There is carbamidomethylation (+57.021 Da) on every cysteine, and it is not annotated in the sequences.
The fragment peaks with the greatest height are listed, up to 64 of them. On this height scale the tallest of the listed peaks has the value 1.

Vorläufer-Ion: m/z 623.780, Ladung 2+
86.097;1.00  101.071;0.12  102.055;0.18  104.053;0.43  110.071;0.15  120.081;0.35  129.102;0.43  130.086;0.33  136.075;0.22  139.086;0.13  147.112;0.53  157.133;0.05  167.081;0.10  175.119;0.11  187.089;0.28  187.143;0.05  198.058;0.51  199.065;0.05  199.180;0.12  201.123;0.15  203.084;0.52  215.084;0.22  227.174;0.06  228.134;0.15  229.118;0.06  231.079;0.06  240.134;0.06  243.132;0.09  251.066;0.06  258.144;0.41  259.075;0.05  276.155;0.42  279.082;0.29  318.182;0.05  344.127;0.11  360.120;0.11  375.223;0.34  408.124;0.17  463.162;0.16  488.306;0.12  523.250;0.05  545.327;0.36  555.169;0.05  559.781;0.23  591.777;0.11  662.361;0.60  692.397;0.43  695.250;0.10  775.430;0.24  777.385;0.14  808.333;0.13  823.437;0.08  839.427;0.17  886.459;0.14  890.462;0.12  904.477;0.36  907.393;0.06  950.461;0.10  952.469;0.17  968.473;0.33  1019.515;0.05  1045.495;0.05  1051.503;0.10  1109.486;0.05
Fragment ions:
147.112: y1
276.155: y2
375.223: y3
488.306: y4
545.327: y5
692.397: y6
839.427: y7
968.473: y8
279.082: b2
408.124: b3
129.102: y1-H2O
130.086: y1-NH3
258.144: y2-H2O
775.430: y7-CH4SO
904.477: y8-CH4SO
950.461: y8-H2O
215.084: b2-CH4SO
344.127: b3-CH4SO
695.250: b6-CH4SO
808.333: b7-CH4SO
591.777: prec-CH4SO^2
201.123: int. VE-CO
229.118: int. VE
318.182: int. FGL
86.097: immonium L/I
102.055: immonium E
104.053: immonium M
120.081: immonium F
Best hit: M(ox)MEM(ox)FGLVEK
How sure: 0.70
Next best: MM(ox)EM(ox)FGLVEK, 0.25
These differ only in where the modification sits.
Protein's organism: Mus musculus

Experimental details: This one is from Mus musculus. Recorded for this sample: material: inferior vena cava tissue; time: postoperative day 7. The protein sample was treated with trypsin for digestion. Mass spectrometer used: Q Exactive HF.